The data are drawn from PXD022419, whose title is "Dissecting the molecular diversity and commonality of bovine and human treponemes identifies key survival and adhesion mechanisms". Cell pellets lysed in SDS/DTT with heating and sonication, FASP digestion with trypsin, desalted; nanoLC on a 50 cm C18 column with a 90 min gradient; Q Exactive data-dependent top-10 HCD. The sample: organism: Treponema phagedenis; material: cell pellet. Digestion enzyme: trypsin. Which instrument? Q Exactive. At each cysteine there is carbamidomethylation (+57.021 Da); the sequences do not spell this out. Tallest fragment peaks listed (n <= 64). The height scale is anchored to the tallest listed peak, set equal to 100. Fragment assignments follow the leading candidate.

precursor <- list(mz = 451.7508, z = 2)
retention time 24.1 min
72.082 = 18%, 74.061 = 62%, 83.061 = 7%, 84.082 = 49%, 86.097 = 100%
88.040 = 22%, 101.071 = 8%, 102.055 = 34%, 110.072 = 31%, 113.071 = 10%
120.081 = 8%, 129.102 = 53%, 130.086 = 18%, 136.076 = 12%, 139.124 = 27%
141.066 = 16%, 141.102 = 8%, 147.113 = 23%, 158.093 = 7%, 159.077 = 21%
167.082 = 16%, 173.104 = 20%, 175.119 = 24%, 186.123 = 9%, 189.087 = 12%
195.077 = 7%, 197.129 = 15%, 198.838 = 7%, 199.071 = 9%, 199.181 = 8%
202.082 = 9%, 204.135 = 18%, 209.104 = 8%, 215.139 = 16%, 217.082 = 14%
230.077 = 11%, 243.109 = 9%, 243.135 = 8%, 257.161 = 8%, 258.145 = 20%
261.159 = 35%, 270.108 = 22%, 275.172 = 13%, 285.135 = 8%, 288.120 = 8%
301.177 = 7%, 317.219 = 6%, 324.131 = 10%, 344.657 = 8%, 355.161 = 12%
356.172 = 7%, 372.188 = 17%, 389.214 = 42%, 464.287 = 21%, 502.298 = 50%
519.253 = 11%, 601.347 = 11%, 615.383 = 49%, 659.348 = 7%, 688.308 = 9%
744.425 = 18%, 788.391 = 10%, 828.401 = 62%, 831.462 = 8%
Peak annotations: 147.113 y1, 275.172 y2, 389.214 y3, 502.298 y4, 615.383 y5, 744.425 y6, 831.462 y7, 159.077 b2, 288.120 b3, 129.102 y1-H2O, 130.086 y1-NH3, 257.161 y2-H2O, 258.145 y2-NH3, 372.188 y3-NH3, 141.066 b2-H2O, 270.108 b3-H2O, 84.082 immonium K-NH3, 86.097 immonium L/I, 101.071 immonium Q, 102.055 immonium E
Candidate: ASELLNQK
Assignment confidence: 99%
Modifications: none | Molecular formula: C38H67N11O14 | Calculated mass: 901.4869 Da | Matched intensity: 47% | Bonds covered: 7 of 7 | Measured neutral mass: 901.487 Da | Order not fixed by the main ion series: none